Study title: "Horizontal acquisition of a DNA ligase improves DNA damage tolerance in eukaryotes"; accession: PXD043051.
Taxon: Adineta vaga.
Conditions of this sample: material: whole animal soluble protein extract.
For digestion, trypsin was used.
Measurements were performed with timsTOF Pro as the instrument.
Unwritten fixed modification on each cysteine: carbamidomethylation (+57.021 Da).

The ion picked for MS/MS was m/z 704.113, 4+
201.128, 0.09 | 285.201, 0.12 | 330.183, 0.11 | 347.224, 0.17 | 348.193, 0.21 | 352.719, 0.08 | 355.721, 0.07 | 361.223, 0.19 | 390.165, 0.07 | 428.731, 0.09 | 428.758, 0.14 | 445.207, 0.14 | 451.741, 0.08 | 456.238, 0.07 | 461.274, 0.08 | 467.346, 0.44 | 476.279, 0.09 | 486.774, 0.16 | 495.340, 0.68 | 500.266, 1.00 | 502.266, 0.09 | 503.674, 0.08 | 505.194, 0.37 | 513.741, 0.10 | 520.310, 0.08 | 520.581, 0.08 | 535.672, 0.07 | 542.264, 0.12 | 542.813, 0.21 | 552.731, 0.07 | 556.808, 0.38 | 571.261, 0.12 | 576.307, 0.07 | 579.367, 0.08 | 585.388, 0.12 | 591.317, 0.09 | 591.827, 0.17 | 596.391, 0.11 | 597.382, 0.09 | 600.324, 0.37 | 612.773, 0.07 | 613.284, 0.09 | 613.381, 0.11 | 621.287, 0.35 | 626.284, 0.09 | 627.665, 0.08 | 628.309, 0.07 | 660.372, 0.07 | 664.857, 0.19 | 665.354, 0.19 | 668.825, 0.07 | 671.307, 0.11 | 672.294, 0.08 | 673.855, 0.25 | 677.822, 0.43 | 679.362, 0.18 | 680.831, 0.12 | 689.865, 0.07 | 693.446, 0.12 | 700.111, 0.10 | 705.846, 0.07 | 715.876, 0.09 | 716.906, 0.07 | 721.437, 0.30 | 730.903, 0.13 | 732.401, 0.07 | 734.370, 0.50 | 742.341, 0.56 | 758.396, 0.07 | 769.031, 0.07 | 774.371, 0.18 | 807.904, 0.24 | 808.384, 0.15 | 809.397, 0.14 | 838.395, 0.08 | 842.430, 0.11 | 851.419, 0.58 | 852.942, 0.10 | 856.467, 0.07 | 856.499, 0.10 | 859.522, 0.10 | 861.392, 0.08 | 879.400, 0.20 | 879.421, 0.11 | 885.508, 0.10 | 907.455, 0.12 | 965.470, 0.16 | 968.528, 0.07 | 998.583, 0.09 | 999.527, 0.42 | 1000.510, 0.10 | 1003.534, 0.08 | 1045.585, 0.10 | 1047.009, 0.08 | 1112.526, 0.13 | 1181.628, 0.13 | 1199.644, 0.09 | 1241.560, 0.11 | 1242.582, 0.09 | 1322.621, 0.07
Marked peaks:
ion	m/z
b2	285.201
internal ISF-H2O	330.183
internal ISF	348.193
b6 2+	361.223
internal PEY	390.165
internal ISFL	461.274
a4	467.346
b4	495.340
b8 2+	500.266
internal PEYD	505.194
y8 2+	513.741
y4	542.264
b9 2+	556.808
b10-H2O 2+	591.317
b10 2+	600.324
y10-NH3 2+	612.773
y10 2+	621.287
b11-H2O 2+	664.857
b11-H2O 2+ isotope	665.354
y11-H2O 2+	668.825
y5	671.307
b11 2+	673.855
y11 2+	677.822
b6	721.437
y12 2+	734.370
y6	742.341
y13 2+	807.904
y14 2+	851.419
y7-H2O	861.392
y7	879.400
y16 2+	965.470
b8	999.527
y17 2+	1047.009
b10-H2O	1181.628
b10	1199.644
y10	1241.560
Proposed sequence: RKPIPEYDISFLITNFHAETMYK
Estimated confidence: 0.99
Calculated monoisotopic mass: 2812.4258 Da; Matched intensity: 59%; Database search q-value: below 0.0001; Protein match: Actin-related protein 2/3 complex subunit 4 (EDS130_LOCUS109, A0A813M7N7); Measured neutral mass: 2812.423 Da